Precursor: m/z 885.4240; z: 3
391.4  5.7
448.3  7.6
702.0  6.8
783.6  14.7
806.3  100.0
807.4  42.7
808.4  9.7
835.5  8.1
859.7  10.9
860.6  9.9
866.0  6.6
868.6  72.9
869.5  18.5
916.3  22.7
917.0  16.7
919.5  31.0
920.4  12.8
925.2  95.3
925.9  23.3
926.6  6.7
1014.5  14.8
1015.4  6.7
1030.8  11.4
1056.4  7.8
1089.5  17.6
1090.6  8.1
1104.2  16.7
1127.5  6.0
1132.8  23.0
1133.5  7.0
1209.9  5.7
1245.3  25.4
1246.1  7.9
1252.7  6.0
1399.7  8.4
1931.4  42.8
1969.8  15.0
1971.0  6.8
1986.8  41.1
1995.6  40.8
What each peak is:
| m/z | ion |
|---|---|
| 448.3 | y5 |
| 702.0 | b13(2+) |
| 783.6 | b14(2+) |
| 806.3 | y8 |
| 807.4 | y8 iso1 |
| 859.7 | b16-H2O(2+) |
| 868.6 | b16(2+) |
| 916.3 | b17-H2O(2+) or b17-NH3(2+) |
| 919.5 | y9 |
| 920.4 | y9 iso1 |
| 925.2 | b17(2+) |
| 1014.5 | b10 |
| 1015.4 | b10 iso1 |
| 1030.8 | b19(2+) |
| 1056.4 | y20(2+) |
| 1089.5 | y11 |
| 1090.6 | y11 iso1 |
| 1104.2 | b20(2+) |
| 1127.5 | b11 |
| 1132.8 | b21(2+) |
| 1209.9 | b23(2+) |
| 1245.3 | b24(2+) |
| 1252.7 | y12 |
| 1399.7 | y13 |
Possible sequences:
  GNDQEAKDGVLQFYGLLPNFGPGAM[+15.9949] 95%
Modified residues: oxidation on M25
Chemical formula: C118H176N30O38S
Mass error: +0.7 ppm
Backbone bonds with an ion: 13 of 24
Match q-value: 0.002
Protein match: NAD(P)H-quinone oxidoreductase chain 5 (ndhF, Q55429)
Taxon: Synechocystis sp.
Neutral mass: 2653.250 Da
Residues the ladder does not order: G1-E5, A6-V10, G15-L16, P18-N19, P22-G23

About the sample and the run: Taxonomy: Synechocystis sp. PCC 6803. Proteolytic enzyme: trypsin. Recorded on LTQ Orbitrap Velos. The fragment scans are low resolution (about ±0.5 m/z).